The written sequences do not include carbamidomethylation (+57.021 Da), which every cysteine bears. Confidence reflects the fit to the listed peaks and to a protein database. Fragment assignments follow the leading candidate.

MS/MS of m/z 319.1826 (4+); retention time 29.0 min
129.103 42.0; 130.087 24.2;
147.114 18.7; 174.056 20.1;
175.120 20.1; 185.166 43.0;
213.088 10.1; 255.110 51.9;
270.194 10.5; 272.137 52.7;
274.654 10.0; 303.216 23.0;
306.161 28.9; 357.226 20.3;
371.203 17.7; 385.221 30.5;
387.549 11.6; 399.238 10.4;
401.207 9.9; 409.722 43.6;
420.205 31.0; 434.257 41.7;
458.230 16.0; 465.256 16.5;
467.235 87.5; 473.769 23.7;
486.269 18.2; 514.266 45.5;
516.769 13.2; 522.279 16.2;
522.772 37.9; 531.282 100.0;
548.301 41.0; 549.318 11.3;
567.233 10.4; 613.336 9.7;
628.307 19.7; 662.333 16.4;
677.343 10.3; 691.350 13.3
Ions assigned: y1 (147.11), y2 (303.22), y3 (434.26), y4 (548.30), y4(2+) (274.65), y5 (677.34), y7(2+) (473.77), y8(2+) (531.28), y9(3+) (387.55), y1-18 (129.10), y1-17 (130.09), y7-17(2+) (465.26), y8-18(2+) (522.28), y8-17(2+) (522.77), a2 (185.17), int. DRL (385.22), int. RLE (399.24), int. DRLE (514.27)
Rank 1: LVDRLENMRK
Confidence in the match: 99%
Source protein: Rabphilin-3A (RPH3A, Q9Y2J0)
Location: 79-88
Species: Homo sapiens

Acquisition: The biological material was derived from Homo sapiens. Digestion: trypsin. Tandem mass spectra were obtained by HCD.